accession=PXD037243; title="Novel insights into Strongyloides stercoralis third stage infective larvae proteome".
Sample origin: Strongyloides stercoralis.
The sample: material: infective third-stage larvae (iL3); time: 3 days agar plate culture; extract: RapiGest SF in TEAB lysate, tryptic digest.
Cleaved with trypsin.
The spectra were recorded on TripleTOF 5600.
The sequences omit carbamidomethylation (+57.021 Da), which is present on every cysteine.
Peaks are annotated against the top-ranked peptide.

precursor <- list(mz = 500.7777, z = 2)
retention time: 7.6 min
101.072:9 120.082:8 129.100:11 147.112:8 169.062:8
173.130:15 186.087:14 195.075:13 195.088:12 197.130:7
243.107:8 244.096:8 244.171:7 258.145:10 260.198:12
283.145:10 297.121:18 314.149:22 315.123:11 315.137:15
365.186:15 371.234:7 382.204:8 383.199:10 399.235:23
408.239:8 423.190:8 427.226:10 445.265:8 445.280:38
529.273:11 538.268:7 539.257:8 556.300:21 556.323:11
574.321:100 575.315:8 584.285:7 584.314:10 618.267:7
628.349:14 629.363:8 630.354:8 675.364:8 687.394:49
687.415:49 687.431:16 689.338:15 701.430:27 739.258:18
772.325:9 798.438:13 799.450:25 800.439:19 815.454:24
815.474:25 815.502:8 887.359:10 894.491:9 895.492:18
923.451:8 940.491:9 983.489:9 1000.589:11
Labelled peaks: 101.072 -> imm Q, 147.112 -> y1, 169.062 -> b2-NH3, 186.087 -> b2, 260.198 -> y2, 297.121 -> b3-NH3, 314.149 -> b3, 371.234 -> y3-NH3, 399.235 -> y7-H2O^2, 408.239 -> y7^2, 427.226 -> b4, 445.280 -> y4, 538.268 -> b5-H2O, 556.300 -> y5-H2O, 574.321 -> y5, 687.394 -> y6, 798.438 -> y7-NH3, 815.454 -> y7
Sequence: ANQIEGQLK (confidence 0.99)
PTMs: none
Chemical formula: C42H73N13O15
Error: +5.9 ppm
Bonds covered: 6 of 8
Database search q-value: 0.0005